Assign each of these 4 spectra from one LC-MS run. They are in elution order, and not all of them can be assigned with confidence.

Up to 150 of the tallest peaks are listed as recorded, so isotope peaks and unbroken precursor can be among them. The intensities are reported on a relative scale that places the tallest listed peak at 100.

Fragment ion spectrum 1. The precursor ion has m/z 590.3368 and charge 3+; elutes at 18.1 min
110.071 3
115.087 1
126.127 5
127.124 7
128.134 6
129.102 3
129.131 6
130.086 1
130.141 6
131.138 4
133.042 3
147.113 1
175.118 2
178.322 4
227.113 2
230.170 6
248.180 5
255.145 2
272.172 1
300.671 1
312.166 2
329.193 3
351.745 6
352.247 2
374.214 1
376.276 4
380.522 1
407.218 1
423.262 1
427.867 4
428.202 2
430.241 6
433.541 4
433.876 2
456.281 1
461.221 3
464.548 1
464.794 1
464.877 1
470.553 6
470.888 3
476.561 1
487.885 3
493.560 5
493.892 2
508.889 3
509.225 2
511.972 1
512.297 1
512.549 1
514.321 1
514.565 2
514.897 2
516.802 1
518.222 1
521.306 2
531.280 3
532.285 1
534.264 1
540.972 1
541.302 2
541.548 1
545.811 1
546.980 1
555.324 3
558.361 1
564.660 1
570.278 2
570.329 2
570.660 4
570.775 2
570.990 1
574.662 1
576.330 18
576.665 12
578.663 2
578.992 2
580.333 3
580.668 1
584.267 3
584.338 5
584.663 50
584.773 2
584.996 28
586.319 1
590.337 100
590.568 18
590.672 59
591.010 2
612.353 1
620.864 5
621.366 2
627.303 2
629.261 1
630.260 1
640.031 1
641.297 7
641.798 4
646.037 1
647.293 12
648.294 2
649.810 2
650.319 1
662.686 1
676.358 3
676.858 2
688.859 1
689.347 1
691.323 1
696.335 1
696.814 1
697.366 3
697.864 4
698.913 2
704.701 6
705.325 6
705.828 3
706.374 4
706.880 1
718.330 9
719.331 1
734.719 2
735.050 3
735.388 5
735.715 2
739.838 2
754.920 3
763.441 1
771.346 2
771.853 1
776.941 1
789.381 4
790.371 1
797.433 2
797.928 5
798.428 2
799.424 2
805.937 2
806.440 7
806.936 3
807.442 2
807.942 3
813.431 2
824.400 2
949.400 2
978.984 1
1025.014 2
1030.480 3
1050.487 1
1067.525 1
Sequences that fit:
#1 SRERPSQPEGLRK[+229.1629], 0.50
#2 something unlisted, 0.50
Labelled peaks: reporter (126.127); reporter (127.124); reporter (128.134); reporter (129.131); reporter (130.141); reporter (131.138); b(2)-NH3 (227.113); whole tag (230.170); y(4)^2+ (351.745); y(4)^2+ M+1 (352.247); y(1) (376.276); y(6)-NH3^2+ (456.281); y(6)^2+ (464.794); b(9)^2+ (534.264); parent-H2O^3+ (584.338); parent-NH3^3+ (584.663); parent-NH3^3+ M+1 (584.996); parent^3+ (590.337); parent^3+ M+1 (590.672); parent^3+ M+2 (591.010); y(9)-NH3^2+ (612.353); y(9)^2+ (620.864); y(9)^2+ M+1 (621.366); b(12)-NH3^2+ (688.859); b(6)-NH3 (696.335); b(12)^2+ (697.366); b(12)^2+ M+1 (697.864); y(10)^2+ (698.913); y(11)-NH3^2+ (754.920); y(11)^2+ (763.441); b(7)-NH3 (824.400); b(9)-NH3 (1050.487); b(9) (1067.525)

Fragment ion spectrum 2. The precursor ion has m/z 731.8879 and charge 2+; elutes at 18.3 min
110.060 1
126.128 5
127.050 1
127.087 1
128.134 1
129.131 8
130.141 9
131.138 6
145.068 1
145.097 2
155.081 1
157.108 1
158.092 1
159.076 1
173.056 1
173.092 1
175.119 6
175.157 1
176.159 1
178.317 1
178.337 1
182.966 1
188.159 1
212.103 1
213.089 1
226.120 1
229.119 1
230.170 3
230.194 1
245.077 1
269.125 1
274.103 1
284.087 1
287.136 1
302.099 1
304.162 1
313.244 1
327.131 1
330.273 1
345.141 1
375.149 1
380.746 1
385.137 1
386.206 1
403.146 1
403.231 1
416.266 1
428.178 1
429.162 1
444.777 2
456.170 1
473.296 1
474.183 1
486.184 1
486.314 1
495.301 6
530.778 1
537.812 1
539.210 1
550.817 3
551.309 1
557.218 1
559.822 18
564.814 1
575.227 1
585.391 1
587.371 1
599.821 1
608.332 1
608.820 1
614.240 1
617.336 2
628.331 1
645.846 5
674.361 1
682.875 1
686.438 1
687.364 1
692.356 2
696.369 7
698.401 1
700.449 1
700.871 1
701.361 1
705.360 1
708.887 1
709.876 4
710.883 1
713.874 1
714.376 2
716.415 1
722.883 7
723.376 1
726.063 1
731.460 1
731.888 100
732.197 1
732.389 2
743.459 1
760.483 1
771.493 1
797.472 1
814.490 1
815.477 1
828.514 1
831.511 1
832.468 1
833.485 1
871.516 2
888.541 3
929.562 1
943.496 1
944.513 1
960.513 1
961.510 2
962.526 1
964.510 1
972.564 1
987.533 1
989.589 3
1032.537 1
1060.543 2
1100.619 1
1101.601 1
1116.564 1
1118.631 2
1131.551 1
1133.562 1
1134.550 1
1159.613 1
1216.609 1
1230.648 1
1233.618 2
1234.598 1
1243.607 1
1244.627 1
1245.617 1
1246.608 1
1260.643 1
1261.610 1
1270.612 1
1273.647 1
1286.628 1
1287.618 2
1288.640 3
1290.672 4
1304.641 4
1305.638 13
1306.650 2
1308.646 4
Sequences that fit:
#1 ATGDETGAK[+229.1629]VER, 0.99
Labelled peaks: reporter (126.128); reporter (128.134); reporter (129.131); reporter (130.141); reporter (131.138); a(2) (145.097); b(2)-H2O (155.081); y(1)-H2O (157.108); y(1)-NH3 (158.092); internal TG (159.076); internal GD (173.056); b(2) (173.092); y(1) (175.119); b(3)-H2O (212.103); internal VE (229.119); whole tag (230.170); internal DE (245.077); internal TGD (274.103); internal GDE-H2O (284.087); y(2)-NH3 (287.136); internal GDE (302.099); y(2) (304.162); b(4)-H2O (327.131); b(4) (345.141); y(3)-NH3 (386.206); internal TGDE (403.146); y(3) (403.231); y(6)^2+ (444.777); b(5)-H2O (456.170); b(5) (474.183); y(7)^2+ (495.301); b(9)^2+ (530.778); y(8)-H2O^2+ (550.817); y(8)-NH3^2+ (551.309); b(6)-H2O (557.218); y(8)^2+ (559.822); b(6) (575.227); internal GAK[+229.1629]V (585.391); internal TGAK[+229.1629] (587.371); y(9)-H2O^2+ (608.332); y(9)-NH3^2+ (608.820); b(7)-H2O (614.240); y(9)^2+ (617.336); y(10)^2+ (645.846); y(11)-H2O^2+ (687.364); y(11)^2+ (696.369); parent-H2O^2+ (722.883); parent-NH3^2+ (723.376); parent^2+ (731.888); parent^2+ M+1 (732.389); y(4)-NH3 (743.459); y(4) (760.483); y(5)-NH3 (814.490); y(6)-NH3 (871.516); y(6) (888.541); y(7)-NH3 (972.564); y(7) (989.589); b(9) (1060.543); y(8)-H2O (1100.619); y(8)-NH3 (1101.601); y(8) (1118.631); b(10) (1159.613); y(10)-NH3 (1273.647)

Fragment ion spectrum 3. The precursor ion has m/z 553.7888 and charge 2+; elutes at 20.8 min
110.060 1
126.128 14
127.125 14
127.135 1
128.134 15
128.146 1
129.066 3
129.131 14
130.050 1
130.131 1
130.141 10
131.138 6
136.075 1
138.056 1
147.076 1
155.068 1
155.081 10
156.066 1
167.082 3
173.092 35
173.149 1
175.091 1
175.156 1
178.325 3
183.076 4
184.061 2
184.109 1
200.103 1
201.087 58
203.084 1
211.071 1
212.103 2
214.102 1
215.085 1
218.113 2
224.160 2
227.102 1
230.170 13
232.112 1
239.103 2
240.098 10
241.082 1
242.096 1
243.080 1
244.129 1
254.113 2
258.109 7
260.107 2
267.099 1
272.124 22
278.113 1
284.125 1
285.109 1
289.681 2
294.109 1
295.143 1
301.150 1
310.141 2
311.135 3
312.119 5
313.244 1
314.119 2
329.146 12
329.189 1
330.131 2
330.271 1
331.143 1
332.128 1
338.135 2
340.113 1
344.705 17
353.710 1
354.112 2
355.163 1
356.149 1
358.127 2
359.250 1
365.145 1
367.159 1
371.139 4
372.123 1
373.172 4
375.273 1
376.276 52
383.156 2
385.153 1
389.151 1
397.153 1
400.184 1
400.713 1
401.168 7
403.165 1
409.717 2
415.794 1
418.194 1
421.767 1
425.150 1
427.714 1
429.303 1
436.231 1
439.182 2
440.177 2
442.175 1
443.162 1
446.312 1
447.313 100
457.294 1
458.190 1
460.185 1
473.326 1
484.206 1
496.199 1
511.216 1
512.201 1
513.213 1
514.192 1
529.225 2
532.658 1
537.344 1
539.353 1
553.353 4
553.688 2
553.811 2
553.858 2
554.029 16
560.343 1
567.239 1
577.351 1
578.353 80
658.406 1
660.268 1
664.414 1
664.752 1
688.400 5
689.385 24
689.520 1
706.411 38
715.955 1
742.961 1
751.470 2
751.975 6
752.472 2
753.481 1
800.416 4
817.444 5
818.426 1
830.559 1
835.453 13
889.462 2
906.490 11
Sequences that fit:
#1 AEAEQMAK[+229.1629], 0.99
Labelled peaks: reporter (126.128); reporter (127.125); reporter (127.135); reporter (128.134); reporter (129.131); reporter (130.131); reporter (130.141); reporter (131.138); a(2) (173.092); internal MA-CO (175.091); b(2)-H2O (183.076); b(2) (201.087); internal MA (203.084); whole tag (230.170); internal QM-CO (232.112); internal EQ-H2O (240.098); a(3) (244.129); b(3)-H2O (254.113); internal EQ (258.109); internal QM (260.107); b(3) (272.124); internal AEQ-H2O (311.135); internal EAE-H2O (312.119); internal AEQ (329.146); internal EAE (330.131); internal QMA (331.143); y(4)^2+ (353.710); y(1)-NH3 (359.250); internal EQM-H2O (371.139); a(4) (373.172); y(1) (376.276); b(4)-H2O (383.156); internal EQM (389.151); b(4) (401.168); y(5)-NH3^2+ (409.717); y(2)-H2O (429.303); y(2) (447.313); internal EAEQ (458.190); internal AEQM (460.185); b(5)-H2O (511.216); b(5)-NH3 (512.201); b(5) (529.225); y(3)-H2O (560.343); y(3) (578.353); b(6) (660.268); y(4)-H2O (688.400); y(4)-NH3 (689.385); y(4) (706.411); y(5)-H2O (817.444); y(5)-NH3 (818.426); y(5) (835.453); y(6)-NH3 (889.462); y(6) (906.490)

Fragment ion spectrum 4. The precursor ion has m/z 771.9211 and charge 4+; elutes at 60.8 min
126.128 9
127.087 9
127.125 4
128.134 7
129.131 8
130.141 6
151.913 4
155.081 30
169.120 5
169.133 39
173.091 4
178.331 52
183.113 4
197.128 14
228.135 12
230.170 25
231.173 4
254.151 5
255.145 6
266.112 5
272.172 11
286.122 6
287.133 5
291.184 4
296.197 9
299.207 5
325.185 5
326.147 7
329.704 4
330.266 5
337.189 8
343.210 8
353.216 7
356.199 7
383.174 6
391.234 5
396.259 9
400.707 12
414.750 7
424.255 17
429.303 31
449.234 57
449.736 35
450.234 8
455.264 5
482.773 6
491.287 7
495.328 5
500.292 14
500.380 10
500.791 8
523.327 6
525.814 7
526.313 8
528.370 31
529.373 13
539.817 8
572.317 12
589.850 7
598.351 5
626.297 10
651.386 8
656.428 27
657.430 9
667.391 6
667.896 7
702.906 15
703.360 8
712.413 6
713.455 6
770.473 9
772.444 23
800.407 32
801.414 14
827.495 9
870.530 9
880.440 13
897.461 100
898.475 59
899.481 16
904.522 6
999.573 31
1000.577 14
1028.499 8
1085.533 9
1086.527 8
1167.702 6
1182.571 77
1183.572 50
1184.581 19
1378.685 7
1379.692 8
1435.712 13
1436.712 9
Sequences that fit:
#1 K[+229.1629]AVQGGGATPVVGAVQGPVPGMPPMTQAPR, 0.98
Labelled peaks: reporter (126.128); internal GP-CO (127.087); reporter (127.125); reporter (128.134); reporter (129.131); reporter (130.141); internal GP (155.081); internal PV-CO (169.133); internal AT (173.091); internal PV (197.128); internal VQ (228.135); whole tag (230.170); whole tag M+1 (231.173); internal GPV (254.151); y(2)-NH3 (255.145); y(2) (272.172); internal PGM (286.122); internal GGAT (287.133); internal PVV (296.197); a(1) (330.266); y(3) (343.210); internal PVVG (353.216); internal PGMP (383.174); y(7)^2+ (400.707); internal PVVGA (424.255); b(2) (429.303); y(8)^2+ (449.234); y(8)^2+ M+1 (449.736); y(8)^2+ M+2 (450.234); b(9)-H2O^2+ (491.287); b(9)^2+ (500.292); a(3) (500.380); b(9)^2+ M+1 (500.791); internal PVVGAV (523.327); b(3) (528.370); b(3) M+1 (529.373); b(10)-H2O^2+ (539.817); y(5) (572.317); b(11)-NH3^2+ (589.850); b(11)^2+ (598.351); internal PPMTQA (626.297); b(4) (656.428); b(4) M+1 (657.430); b(13)-H2O^2+ (667.391); b(13)-NH3^2+ (667.896); b(14)-H2O^2+ (702.906); y(6) (703.360); b(5) (713.455); y(7) (800.407); y(7) M+1 (801.414); b(7) (827.495); y(8)-NH3 (880.440); y(8) (897.461); b(9) (999.573); b(9) M+1 (1000.577); y(9) (1028.499); y(10) (1085.533); y(10) M+1 (1086.527); y(11) (1182.571); y(11) M+1 (1183.572); y(11) M+2 (1184.581); y(13) (1378.685); y(13) M+1 (1379.692); y(14) (1435.712); y(14) M+1 (1436.712)

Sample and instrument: The sample was sourced from Homo sapiens. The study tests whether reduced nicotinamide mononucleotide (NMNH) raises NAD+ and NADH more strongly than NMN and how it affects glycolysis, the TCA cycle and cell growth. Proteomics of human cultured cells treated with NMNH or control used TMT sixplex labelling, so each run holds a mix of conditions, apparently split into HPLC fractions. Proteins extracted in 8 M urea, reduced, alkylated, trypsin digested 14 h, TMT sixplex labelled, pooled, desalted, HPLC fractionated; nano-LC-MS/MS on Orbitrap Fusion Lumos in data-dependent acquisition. The digest was prepared with trypsin. Measured on Orbitrap Fusion Lumos (HCD).